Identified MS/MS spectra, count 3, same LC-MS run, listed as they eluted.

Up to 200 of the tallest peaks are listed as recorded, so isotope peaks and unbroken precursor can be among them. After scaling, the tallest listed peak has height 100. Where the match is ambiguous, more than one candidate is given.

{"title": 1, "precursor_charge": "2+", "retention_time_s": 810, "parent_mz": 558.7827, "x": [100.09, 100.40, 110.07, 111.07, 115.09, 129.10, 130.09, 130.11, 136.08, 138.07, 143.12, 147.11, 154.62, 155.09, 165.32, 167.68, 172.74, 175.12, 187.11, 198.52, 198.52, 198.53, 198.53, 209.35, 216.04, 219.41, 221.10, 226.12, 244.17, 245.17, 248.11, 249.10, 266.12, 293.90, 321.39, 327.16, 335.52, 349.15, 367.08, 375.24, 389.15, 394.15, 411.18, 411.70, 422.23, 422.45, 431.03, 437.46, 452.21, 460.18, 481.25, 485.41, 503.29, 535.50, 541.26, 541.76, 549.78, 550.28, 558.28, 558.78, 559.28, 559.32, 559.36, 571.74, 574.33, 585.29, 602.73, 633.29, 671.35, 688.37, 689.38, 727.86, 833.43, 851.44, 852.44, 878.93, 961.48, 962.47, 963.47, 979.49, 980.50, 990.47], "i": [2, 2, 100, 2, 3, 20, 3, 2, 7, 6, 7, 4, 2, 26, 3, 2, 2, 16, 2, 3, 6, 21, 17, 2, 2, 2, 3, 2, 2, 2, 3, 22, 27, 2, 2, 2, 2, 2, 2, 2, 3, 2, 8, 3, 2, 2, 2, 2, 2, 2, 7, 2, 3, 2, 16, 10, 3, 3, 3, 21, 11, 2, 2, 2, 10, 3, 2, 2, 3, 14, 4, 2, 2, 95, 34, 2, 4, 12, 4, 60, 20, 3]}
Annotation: y1 = 175.12, y3 = 375.24, y4 = 503.29, y5 = 574.33, y6 = 688.37, y7 = 851.44, y8 = 979.49, b2 = 266.12, y6-NH3 = 671.35, y7-H2O = 833.43, y8-H2O = 961.48, y8-NH3 = 962.47, y8-H2O²⁺ = 481.25, b2-H2O = 248.11, b2-NH3 = 249.10, b3-H2O = 411.18, p-H2O²⁺ = 549.78, p²⁺ = 558.78, int YNA = 349.15, imm. H = 110.07, imm. Y = 136.08, imm. H iso1 = 111.07, p-H2O²⁺ iso1 = 550.28, p²⁺ iso1 = 559.28, y6 iso1 = 689.38, y7 iso1 = 852.44, y8-NH3 iso1 = 963.47, y8 iso1 = 980.50
Peptide call: HQYNAQLSR
Match confidence: 0.99

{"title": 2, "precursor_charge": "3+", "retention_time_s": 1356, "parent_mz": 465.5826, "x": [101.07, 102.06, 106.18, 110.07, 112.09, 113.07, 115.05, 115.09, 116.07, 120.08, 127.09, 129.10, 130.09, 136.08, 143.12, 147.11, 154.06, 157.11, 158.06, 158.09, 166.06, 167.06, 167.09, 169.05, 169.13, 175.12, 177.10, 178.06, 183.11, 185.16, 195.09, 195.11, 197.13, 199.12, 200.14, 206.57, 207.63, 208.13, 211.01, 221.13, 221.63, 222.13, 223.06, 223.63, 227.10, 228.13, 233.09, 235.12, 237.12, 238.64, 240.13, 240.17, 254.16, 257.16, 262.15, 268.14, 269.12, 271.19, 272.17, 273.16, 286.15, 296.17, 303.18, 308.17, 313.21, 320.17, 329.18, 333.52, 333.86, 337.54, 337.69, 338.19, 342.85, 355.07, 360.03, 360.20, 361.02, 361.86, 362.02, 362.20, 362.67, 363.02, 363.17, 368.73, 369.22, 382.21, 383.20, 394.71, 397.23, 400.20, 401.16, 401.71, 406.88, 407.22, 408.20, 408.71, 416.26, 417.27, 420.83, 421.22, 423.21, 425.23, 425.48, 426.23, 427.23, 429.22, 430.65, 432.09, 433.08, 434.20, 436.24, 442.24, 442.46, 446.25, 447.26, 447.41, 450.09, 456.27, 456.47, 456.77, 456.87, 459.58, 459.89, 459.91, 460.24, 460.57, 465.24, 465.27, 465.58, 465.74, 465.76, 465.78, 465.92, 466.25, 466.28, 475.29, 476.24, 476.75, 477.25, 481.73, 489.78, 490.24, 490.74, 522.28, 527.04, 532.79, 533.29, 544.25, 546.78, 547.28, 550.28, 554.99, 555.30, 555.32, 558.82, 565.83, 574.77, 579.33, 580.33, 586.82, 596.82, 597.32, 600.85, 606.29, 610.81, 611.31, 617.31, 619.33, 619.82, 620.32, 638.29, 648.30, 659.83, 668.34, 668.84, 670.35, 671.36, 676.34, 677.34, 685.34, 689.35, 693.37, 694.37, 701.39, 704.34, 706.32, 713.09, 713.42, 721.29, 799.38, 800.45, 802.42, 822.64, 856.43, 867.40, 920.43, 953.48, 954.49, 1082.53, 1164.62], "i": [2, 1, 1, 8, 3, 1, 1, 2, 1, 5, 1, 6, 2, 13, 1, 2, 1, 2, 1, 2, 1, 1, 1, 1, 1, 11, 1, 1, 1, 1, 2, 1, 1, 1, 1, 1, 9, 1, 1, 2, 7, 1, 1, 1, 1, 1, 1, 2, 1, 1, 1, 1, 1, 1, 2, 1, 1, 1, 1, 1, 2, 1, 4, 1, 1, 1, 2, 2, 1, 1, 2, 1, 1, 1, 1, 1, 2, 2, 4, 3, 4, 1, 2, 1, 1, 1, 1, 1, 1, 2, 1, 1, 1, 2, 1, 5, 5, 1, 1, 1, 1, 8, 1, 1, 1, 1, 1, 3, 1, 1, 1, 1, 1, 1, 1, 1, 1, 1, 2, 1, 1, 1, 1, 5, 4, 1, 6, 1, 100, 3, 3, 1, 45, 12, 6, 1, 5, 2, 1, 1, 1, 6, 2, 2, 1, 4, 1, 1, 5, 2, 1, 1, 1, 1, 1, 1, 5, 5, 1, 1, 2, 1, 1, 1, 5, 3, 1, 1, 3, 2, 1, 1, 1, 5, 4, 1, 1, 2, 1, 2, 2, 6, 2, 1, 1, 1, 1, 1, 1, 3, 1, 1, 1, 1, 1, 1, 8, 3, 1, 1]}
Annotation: y1 = 175.12, y2 = 303.18, y3 = 416.26, y4 = 579.33, y5 = 693.37, y6 = 856.43, y7 = 953.48, y8 = 1082.53, y9²⁺ = 619.82, b2 = 313.21, b2²⁺ = 157.11, b3²⁺ = 221.63, b6²⁺ = 408.71, b7²⁺ = 490.24, b8²⁺ = 546.78, b9²⁺ = 610.81, y1-NH3 = 158.09, y2-NH3 = 286.15, y5-NH3 = 676.34, b3-NH3 = 425.23, b4-NH3 = 522.28, b5-NH3 = 685.34, b6-NH3 = 799.38, b6-NH3²⁺ = 400.20, b7-NH3²⁺ = 481.73, p-H2O³⁺ = 459.58, p-NH3³⁺ = 459.91, p³⁺ = 465.58, int EP = 227.10, int REP = 383.20, imm. Q = 101.07, imm. E = 102.06, imm. R-NH3 = 112.09, imm. Y = 136.08, b3²⁺ iso1 = 222.13, y3 iso1 = 417.27, b3-NH3 iso1 = 426.23, p-NH3³⁺ iso1 = 460.24, p-NH3³⁺ iso2 = 460.57, b7²⁺ iso1 = 490.74, b8²⁺ iso1 = 547.28, y4 iso1 = 580.33, b9²⁺ iso1 = 611.31, y9²⁺ iso1 = 620.32, y5-NH3 iso1 = 677.34, y5 iso1 = 694.37, y7 iso1 = 954.49
Peptide call: RREPYNYLQR
Match confidence: 0.99

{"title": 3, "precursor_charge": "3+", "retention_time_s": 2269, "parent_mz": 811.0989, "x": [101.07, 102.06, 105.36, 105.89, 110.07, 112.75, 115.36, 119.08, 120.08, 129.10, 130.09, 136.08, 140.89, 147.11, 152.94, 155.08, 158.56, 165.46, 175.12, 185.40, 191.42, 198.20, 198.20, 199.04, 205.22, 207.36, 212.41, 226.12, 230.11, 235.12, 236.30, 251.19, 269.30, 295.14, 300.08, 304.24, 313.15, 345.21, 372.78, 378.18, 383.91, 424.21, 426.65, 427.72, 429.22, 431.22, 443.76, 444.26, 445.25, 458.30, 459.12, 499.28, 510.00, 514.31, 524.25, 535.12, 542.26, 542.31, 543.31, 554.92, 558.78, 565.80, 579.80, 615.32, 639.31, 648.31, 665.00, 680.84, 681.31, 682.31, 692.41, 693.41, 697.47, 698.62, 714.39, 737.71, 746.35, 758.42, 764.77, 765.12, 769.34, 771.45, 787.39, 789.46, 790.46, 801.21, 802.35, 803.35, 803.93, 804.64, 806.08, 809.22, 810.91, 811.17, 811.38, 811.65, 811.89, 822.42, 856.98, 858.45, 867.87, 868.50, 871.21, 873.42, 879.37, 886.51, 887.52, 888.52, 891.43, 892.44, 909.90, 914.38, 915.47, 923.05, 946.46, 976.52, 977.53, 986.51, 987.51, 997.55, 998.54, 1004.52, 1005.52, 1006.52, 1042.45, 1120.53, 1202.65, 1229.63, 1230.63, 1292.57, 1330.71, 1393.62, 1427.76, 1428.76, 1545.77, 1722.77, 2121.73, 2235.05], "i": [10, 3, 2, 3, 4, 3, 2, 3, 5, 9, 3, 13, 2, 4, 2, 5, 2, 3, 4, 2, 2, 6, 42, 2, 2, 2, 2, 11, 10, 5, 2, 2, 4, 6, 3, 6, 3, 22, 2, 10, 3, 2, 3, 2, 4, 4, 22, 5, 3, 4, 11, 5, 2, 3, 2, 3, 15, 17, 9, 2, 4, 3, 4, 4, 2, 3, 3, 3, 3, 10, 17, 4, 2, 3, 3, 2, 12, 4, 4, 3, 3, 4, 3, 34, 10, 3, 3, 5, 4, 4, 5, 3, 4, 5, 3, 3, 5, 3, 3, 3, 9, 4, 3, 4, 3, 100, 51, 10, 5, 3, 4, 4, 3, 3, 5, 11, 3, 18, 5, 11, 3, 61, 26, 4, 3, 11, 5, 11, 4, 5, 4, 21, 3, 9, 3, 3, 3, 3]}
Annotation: y1 = 147.11, y3 = 345.21, y4 = 458.30, y6 = 692.41, y7 = 789.46, y8 = 886.51, y8²⁺ = 443.76, y11 = 1202.65, y13 = 1330.71, y14 = 1427.76, y14²⁺ = 714.39, b11 = 1004.52, b13²⁺ = 579.80, b14 = 1229.63, b14²⁺ = 615.32, b17 = 1545.77, y1-H2O = 129.10, y1-NH3 = 130.09, y7-H2O = 771.45, y8-H2O = 868.50, y9-NH3 = 997.55, y9-NH3²⁺ = 499.28, y20-H2O²⁺ = 976.52, b10-H2O = 915.47, b11-H2O = 986.51, int PG = 155.08, int QP = 226.12, int TQ = 230.11, int PH = 235.12, int SAPG = 313.15, int PPPH = 429.22, int PPHL = 445.25, int PGASTQ = 542.26, int PPPHL = 542.31, imm. Q = 101.07, imm. H = 110.07, y8²⁺ iso1 = 444.26, int PPPHL iso1 = 543.31, y6 iso1 = 693.41, y7 iso1 = 790.46, y8 iso1 = 887.52, y8 iso2 = 888.52, b11-H2O iso1 = 987.51, y9-NH3 iso1 = 998.54, b11 iso1 = 1005.52, b11 iso2 = 1006.52, b14 iso1 = 1230.63
Peptide call: LPGHGPLSSSAPGASTQPPPHLPTK
Match confidence: 0.90

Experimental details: The sample material stems from Homo sapiens. Sample details: strain: HEK293; material: cells; fraction: 09. The proteins had been digested by trypsin. Fragmentation technique: HCD.